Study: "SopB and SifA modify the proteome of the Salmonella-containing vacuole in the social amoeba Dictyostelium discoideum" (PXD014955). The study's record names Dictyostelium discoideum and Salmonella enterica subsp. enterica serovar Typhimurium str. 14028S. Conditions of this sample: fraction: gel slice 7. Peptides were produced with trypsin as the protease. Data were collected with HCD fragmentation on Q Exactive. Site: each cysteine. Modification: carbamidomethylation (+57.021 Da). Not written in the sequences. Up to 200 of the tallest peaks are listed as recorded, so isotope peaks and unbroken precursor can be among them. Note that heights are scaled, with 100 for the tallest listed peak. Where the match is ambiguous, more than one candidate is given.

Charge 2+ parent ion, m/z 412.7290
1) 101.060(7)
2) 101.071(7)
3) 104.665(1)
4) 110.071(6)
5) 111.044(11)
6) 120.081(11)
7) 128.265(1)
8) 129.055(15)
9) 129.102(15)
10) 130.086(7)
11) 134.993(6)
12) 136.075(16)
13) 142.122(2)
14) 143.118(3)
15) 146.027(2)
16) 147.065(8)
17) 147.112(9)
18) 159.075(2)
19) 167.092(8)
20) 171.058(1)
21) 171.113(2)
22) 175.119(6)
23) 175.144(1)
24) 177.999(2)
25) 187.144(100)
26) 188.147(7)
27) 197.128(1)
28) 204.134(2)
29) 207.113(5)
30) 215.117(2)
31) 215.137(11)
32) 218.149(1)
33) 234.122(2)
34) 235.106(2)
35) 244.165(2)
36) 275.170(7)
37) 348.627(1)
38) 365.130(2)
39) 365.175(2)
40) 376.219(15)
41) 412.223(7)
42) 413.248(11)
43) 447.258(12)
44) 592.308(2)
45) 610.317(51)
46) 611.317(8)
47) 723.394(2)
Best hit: TLYATGAK, probability 0.99
Calculated mass: 823.4440 Da
Share of listed intensity explained: 68%
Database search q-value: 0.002
Taxon: Dictyostelium discoideum
Order taken from the database: none
Peak identities: 129.102 is y1-H2O, 130.086 is y1-NH3, 136.075 is imm(Y), 147.112 is y1, 159.075 is internal TG, 187.144 is a2, 188.147 is a2 isotope, 197.128 is b2-H2O, 207.113 is internal YA-CO, 215.137 is b2, 218.149 is y2, 235.106 is internal YA, 275.170 is y3, 376.219 is y4, 447.258 is y5, 592.308 is y6-H2O, 610.317 is y6, 611.317 is y6 isotope, 723.394 is y7